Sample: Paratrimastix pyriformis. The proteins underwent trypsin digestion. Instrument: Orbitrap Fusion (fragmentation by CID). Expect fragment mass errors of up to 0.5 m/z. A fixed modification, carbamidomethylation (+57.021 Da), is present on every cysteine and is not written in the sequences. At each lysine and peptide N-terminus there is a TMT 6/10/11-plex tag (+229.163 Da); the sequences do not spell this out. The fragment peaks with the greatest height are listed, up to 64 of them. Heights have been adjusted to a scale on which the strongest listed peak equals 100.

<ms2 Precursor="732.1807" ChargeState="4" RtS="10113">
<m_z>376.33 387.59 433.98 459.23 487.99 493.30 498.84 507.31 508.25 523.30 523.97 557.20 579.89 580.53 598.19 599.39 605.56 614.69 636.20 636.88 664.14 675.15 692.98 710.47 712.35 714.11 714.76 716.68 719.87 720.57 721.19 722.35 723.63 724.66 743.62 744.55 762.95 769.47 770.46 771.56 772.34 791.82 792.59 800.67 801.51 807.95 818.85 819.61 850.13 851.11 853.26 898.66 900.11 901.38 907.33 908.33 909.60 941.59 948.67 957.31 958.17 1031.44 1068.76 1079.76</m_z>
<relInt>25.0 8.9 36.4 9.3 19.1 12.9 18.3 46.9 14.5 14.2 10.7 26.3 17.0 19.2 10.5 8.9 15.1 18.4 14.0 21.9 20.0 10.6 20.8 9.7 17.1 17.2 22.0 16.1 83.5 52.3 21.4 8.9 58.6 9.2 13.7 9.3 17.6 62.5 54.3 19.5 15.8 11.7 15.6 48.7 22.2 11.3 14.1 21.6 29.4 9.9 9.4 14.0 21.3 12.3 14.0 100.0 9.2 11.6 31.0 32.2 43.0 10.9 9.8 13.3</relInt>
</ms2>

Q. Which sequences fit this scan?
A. LALAGNPFVDVNTILLANSHFIK
Conf.: secure

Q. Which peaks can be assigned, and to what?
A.
- y17+++, 719.87
- b6, 769.47
- y12++, 800.67
- b7++, 433.98
- y15++, 957.31
- y13++, 850.13
- y1, 376.33
- b12++, 721.19
- b11++, 664.14
- y6++, 487.99
- y11++, 743.62